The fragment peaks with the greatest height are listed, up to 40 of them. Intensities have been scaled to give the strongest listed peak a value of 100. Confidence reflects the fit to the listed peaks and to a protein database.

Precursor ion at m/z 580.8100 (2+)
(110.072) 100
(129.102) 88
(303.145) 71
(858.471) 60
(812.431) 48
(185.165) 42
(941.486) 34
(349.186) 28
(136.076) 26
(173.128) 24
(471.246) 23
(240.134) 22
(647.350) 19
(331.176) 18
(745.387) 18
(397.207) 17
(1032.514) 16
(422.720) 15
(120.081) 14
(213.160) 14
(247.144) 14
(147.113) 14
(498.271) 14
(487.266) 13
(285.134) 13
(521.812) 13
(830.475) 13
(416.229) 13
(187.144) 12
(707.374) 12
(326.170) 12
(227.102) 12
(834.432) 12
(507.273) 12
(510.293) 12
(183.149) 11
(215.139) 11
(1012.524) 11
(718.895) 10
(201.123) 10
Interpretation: KGYPEVALHF
Reliability: 99%
PTMs: none | Mass error: +2.5 ppm | Source protein: Coatomer subunit alpha (COPA, P53621) | Stretches of unproven order: G2-Y3, P4-V6
Ions assigned:
110.072	immonium H
120.081	immonium F
136.076	immonium Y
227.102	internal-PE
285.134	y2-18
303.145	y2
326.170	internal-PEV
331.176	b3-18
349.186	b3
397.207	internal-PEVA
416.229	y3
487.266	y4
498.271	b9^2
510.293	internal-PEVAL
647.350	internal-PEVALH
745.387	b7
812.431	y7
830.475	a8
858.471	b8
1032.514	y9

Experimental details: Biological source: Homo sapiens. The experiment used HCD for fragmentation.